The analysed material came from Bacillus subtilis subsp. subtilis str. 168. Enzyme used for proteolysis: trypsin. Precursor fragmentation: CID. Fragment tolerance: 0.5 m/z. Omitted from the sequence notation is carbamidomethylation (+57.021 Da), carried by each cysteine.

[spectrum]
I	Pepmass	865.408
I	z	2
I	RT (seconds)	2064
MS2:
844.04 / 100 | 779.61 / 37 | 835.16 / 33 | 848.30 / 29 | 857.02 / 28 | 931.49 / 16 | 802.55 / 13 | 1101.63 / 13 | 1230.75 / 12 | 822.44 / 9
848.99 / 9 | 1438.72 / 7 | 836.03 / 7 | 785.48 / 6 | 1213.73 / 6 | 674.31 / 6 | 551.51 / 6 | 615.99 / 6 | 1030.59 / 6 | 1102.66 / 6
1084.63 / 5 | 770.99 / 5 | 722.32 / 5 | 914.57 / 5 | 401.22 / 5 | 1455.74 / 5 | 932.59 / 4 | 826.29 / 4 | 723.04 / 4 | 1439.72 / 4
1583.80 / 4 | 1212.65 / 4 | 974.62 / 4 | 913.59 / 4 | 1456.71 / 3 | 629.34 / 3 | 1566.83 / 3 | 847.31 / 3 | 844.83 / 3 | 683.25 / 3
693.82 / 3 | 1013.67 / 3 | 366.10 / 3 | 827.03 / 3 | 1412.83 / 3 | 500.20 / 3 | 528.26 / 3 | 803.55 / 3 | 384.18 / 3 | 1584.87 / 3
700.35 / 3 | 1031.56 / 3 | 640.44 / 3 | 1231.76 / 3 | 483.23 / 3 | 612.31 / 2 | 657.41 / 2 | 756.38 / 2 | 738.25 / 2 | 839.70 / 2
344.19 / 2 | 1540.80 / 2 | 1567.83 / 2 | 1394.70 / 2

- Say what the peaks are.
  674.31 y5 | 802.55 y6 +Q | 931.49 y7 +E | 1030.59 y8 +V | 1101.63 y9 +A | 551.51 y9^2 | 1230.75 y10 +E | 615.99 y10^2 | 779.61 y14^2 | 344.19 b3 +(+43.01)-ENG | 401.22 b4 +G | 500.20 b5 +V | 629.34 b6 +E | 700.35 b7 +A | 1455.74 b13 | 1583.80 b14 +Q | 657.41 y5-17 | 785.48 y6-17 | 913.59 y7-18 | 914.57 y7-17 | 1084.63 y9-17 | 1213.73 y10-17 | 1540.80 y14-17 | 384.18 b4-17 | 483.23 b5-17 | 612.31 b6-17 | 683.25 b7-17 | 1438.72 b13-17 | 1566.83 b14-17 | 803.55 y6+i | 932.59 y7+i | 1031.56 y8+i | 1102.66 y9+i | 1231.76 y10+i | 1439.72 b13-17+i | 1456.71 b13+i | 1567.83 b14-17+i | 1584.87 b14+i

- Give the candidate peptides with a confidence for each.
  (+43.01)-ENGGVEAVEQRNEQK (confidence 90%)

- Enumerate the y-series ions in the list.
  y5, y6, y7, y8, y9, y10 and y14.

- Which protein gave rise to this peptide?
  Phosphoserine aminotransferase (serC, P80862), residues 254 to 268.